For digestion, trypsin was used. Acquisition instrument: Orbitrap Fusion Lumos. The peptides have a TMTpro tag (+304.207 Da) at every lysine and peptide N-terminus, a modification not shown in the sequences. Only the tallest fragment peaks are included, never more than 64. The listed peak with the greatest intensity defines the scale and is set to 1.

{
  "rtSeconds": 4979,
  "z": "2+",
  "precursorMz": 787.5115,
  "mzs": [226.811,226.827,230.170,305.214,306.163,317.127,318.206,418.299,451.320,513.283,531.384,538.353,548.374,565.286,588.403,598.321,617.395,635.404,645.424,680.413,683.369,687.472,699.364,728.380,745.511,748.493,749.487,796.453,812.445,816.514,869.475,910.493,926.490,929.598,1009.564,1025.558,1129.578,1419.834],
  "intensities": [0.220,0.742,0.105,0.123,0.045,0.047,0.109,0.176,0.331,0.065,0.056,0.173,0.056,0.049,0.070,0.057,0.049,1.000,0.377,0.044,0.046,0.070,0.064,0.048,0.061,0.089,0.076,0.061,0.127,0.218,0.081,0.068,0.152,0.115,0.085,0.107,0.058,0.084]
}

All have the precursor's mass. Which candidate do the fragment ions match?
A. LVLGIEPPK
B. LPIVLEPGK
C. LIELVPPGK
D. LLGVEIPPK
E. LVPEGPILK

Answer: D

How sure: 99%
Explained peaks: 451.320: y1; 548.374: y2; 645.424: y3; 418.299: b1; 531.384: b2; 588.403: b3; 687.472: b4; 816.514: b5; 929.598: b6; 305.214: tag ion